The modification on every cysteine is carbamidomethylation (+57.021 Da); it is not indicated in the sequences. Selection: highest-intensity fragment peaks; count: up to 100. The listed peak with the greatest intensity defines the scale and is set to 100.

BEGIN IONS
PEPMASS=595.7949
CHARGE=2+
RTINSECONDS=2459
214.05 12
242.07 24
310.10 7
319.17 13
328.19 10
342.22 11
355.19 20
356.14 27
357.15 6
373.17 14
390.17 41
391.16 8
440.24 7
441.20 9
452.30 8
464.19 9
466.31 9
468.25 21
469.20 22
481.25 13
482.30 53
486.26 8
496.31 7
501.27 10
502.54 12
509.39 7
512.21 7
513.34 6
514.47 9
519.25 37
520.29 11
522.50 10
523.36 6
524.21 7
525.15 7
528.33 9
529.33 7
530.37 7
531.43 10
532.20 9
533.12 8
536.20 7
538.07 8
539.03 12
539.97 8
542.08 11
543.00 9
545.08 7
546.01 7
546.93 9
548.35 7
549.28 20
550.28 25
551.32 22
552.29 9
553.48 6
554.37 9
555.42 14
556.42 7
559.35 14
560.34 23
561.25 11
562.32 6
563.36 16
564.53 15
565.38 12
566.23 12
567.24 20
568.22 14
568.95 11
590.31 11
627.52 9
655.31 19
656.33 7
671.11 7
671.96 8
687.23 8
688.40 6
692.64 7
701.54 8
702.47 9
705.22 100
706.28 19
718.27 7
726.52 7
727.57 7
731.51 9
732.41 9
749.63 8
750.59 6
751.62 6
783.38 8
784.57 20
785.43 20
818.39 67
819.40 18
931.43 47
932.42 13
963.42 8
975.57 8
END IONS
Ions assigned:
319.17	y(3) +SGR
390.17	y(4) +A
519.25	y(5) +E
590.31	y(6) +A
705.22	y(7) +D
818.39	y(8) +L
931.43	y(9) +I
466.31	y(9)²⁺
373.17	b(3) +QMI
486.26	b(4) +L
687.23	y(7)-H2O
242.07	b(2)-H2O
355.19	b(3)-H2O
356.14	b(3)-NH3
468.25	b(4)-H2O
469.20	b(4)-NH3
655.31	b(6)-NH3
783.38	b(7)-H2O
357.15	b(3)-NH3+i
391.16	y(4)+i
520.29	y(5)+i
656.33	b(6)-NH3+i
706.28	y(7)+i
819.40	y(8)+i
932.42	y(9)+i
Best candidate: QMILDAEASGR (0.99)
Formula: C48H83N15O18S
Calculated mass: 1189.5761 Da
Explained intensity: 42%
Neutral mass: 1189.575 Da

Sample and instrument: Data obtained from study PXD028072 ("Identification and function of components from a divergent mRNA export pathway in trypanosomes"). This one is from Trypanosoma cruzi Dm28c. Experimental condition: strain: Dm28c; treatment: pull-down bait TcSub2. The proteins had been digested by trypsin. Spectra from LTQ Orbitrap XL ETD. The fragment scans are low resolution (about ±0.5 m/z).